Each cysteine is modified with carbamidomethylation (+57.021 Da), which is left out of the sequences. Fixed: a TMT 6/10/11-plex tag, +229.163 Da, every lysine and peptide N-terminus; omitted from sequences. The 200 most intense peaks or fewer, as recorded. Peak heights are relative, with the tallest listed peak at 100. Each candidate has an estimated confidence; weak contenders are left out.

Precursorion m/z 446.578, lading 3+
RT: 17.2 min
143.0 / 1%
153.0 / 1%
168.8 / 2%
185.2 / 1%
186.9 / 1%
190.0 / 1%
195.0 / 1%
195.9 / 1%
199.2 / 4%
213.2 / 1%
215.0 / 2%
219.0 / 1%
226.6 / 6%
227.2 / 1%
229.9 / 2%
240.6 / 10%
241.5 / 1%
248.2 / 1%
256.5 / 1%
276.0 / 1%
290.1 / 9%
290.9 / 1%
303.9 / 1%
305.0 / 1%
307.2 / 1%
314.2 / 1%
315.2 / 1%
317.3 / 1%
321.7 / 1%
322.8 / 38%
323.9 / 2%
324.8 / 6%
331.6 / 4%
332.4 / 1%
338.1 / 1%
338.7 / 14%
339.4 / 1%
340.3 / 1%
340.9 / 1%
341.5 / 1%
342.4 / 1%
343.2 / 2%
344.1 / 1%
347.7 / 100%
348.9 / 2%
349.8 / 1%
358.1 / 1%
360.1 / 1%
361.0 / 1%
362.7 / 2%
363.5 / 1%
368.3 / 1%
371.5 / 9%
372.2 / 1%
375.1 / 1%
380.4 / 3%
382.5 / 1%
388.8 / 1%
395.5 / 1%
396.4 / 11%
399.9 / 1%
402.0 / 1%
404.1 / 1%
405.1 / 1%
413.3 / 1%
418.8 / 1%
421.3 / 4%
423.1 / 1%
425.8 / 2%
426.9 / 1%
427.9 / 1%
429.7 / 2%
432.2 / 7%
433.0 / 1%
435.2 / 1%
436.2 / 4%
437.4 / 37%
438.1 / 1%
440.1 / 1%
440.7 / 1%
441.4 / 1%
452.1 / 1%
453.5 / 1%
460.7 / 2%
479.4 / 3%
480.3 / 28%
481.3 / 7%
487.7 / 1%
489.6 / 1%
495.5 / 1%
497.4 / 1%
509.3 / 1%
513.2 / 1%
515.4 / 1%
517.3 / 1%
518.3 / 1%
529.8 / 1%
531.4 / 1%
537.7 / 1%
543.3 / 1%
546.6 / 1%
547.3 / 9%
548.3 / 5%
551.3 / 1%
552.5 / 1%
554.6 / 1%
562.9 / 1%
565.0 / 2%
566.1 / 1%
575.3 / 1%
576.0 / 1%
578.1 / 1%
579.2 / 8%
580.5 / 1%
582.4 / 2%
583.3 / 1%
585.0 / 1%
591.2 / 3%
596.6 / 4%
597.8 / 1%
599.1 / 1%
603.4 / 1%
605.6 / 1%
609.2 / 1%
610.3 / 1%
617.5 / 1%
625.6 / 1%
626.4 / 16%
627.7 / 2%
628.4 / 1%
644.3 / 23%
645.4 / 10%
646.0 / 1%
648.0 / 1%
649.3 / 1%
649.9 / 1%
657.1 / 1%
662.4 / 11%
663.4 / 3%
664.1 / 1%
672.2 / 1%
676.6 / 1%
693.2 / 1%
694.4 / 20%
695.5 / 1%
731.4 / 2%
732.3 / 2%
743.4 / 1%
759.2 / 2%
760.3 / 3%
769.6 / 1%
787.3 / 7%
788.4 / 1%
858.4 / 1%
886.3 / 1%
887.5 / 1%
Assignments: 347.7 -> b4++, 322.8 -> y5++, 480.3 -> b2, 644.3 -> y5, 694.4 -> b4, 338.7 -> b4-H2O++, 396.4 -> b5++, 240.6 -> b2++, 645.4 -> y5 13C, 547.3 -> y4, 290.1 -> b3++, 579.2 -> b3, 481.3 -> b2 13C, 436.2 -> y3, 380.4 -> y6++, 343.2 -> b1, 429.7 -> y7++, 695.5 -> b4 13C
Best match: LHVDPE[-18.0106]NFR (85%)
Chemical formula: C58[13C]4H93N16[15N]O16
Theoretical neutral mass: 1336.7091 Da
Matched intensity: 58%
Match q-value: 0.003
Order taken from the database: N7-R9

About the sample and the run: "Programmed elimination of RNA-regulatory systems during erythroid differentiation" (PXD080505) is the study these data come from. The study's record names Homo sapiens and Mus musculus. The sample: material: sorted blood reticulocytes; method: TMT multiplexed, SPS-MS3 with FAIMS; fraction: BPRP fraction 04. Proteins were digested with trypsin. Fragmentation was carried out by CID. Expect fragment mass errors of up to 0.5 m/z.